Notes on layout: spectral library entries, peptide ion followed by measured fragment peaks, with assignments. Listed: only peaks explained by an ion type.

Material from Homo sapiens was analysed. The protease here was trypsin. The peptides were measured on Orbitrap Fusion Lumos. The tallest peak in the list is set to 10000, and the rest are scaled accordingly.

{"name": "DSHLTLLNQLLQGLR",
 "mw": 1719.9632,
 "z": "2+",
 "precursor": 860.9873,
 "MZ": [175.118,225.098,251.150,322.114,340.125,345.224,425.211,453.208,473.281,536.247,554.255,586.364,649.330,667.340,699.452,827.500,941.552,1054.634,1167.719,1251.750,1268.764,1381.845],
 "h": [2456,1130,1831,3542,10000,872,1230,3657,1073,2307,3145,1650,2479,910,875,1516,6133,6587,4937,1087,8950,3823],
 "annotation": ["y1+","int SH","int HL","b3-H2O+","b3+","y3+","a4+","b4+","y4+","b5-H2O+","b5+","y5+","b6-H2O+","b6+","y6+","y7+","y8+","y9+","y10+","y11-NH3+","y11+","y12+"]}
Match probability: 0.99

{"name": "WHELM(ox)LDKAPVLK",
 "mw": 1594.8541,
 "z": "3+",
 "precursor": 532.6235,
 "MZ": [147.112,159.091,260.196,324.145,456.318,470.599,526.951,527.360,636.861,705.393],
 "h": [10000,7747,3986,5565,3696,3253,4862,2660,2662,3243],
 "annotation": ["y1+","immonium W","y2+","b2+","y4+","y12+++","precursor-NH3+++","y5+","y11++","y12++"]}
Match probability: 0.99

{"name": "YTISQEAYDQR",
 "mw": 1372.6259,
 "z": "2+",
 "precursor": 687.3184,
 "MZ": [136.075,173.091,173.128,175.119,187.144,201.087,201.123,215.139,237.123,247.107,265.117,303.177,360.191,652.301,781.347,909.406,979.409,996.436,1109.519],
 "h": [2412,943,1365,864,1148,2950,1457,784,3656,2658,2983,4807,1220,2927,2964,2119,890,10000,4455],
 "annotation": ["immonium Y","int EA-CO","int IS-CO","y1+","int TI-CO","int EA","int IS","int TI","a2+","b2-H2O+","b2+","y2+","b3-H2O+","y5+","y6+","y7+","y8-NH3+","y8+","y9+"]}
Match probability: 0.99

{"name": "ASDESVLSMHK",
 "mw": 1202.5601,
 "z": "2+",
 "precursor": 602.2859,
 "MZ": [110.071,129.102,130.086,131.081,141.065,147.112,159.076,203.065,217.081,245.076,256.092,266.161,269.105,274.103,284.171,314.098,332.108,375.147,403.145,415.213,502.244,523.249,566.767,597.318,615.327,714.395,801.427,912.458,930.469,1045.497,1132.531],
 "h": [1952,3326,1303,3057,1391,2564,3238,1979,1746,2875,4312,2399,1149,2685,5747,2241,2886,1136,1209,2109,6872,931,1248,949,10000,4881,9698,1190,4158,5647,1316],
 "annotation": ["immonium H","y1-H2O+","y1-NH3+","a2+","b2-H2O+","y1+","b2+","int SD","int ES","int DE","b3-H2O+","y2-H2O+","int MH","b3+","y2+","int SDE-H2O","int SDE","a4+","b4+","y3+","y4+","y9++","y10++","y5-H2O+","y5+","y6+","y7+","y8-H2O+","y8+","y9+","y10+"]}
Match probability: 0.99